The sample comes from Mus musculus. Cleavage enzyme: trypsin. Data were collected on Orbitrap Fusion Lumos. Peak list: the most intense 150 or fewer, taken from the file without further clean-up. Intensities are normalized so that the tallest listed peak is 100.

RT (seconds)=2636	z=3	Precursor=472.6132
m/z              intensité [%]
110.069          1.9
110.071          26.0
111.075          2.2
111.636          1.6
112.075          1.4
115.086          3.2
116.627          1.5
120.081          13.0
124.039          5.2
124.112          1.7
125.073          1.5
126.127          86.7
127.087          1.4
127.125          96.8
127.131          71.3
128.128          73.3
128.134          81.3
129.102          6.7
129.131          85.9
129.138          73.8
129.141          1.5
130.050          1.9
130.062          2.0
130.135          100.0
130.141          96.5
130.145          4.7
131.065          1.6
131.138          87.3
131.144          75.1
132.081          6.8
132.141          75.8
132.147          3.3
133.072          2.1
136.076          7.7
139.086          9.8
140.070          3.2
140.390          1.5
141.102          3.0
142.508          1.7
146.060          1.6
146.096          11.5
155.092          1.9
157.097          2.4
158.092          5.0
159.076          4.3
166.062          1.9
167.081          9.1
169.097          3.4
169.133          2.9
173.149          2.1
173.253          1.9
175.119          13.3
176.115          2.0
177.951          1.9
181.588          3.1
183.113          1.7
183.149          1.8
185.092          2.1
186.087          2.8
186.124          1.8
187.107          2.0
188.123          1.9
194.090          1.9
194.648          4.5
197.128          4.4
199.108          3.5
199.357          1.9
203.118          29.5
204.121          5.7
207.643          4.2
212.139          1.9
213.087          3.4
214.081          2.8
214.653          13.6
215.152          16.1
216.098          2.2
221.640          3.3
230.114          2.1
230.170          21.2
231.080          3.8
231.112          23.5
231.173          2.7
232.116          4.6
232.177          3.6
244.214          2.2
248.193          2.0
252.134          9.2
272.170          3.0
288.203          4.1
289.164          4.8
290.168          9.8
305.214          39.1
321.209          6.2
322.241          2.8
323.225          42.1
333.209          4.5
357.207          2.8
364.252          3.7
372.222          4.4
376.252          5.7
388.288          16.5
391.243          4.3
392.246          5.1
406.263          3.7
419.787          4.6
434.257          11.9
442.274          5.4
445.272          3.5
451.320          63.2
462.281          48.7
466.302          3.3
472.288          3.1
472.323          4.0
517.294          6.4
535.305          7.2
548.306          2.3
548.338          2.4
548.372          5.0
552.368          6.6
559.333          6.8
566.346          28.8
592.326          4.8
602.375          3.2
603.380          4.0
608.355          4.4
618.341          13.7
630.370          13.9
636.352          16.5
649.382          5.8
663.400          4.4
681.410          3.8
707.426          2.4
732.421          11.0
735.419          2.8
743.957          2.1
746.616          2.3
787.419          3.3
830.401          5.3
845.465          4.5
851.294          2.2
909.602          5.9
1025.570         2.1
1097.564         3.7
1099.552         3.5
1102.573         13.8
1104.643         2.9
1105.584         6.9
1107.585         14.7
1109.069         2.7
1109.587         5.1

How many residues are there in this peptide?
7 residues.

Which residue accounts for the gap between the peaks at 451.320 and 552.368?
Subtraction gives 101.048, which matches the residue mass of threonine (T) (101.048).

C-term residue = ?
Lysine (K).

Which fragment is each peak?
451.320 y1
552.368 y2
681.410 y3
434.257 b1
535.305 b2
636.352 b3
735.419 b4
663.400 y3-H2O
517.294 b2-H2O
618.341 b3-H2O
406.263 a1
608.355 a3
707.426 a4
305.214 intact tag
126.127 reporter ion
127.125 reporter ion
127.131 reporter ion
128.128 reporter ion
128.134 reporter ion
129.131 reporter ion
129.138 reporter ion
129.141 reporter ion
130.135 reporter ion
130.141 reporter ion
130.145 reporter ion
131.138 reporter ion
131.144 reporter ion
132.141 reporter ion
132.147 reporter ion

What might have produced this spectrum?
- (+304.21)-ETTVETK(+304.21) | 98%

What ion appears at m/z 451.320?
That peak, m/z 451.320, is y1: the last residue (K), charge 1+.

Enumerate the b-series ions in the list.
b1, b2, b3 and b4.

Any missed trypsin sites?
No missed sites.

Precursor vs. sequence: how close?
+0.9 ppm, based on a calculated m/z of 472.6128.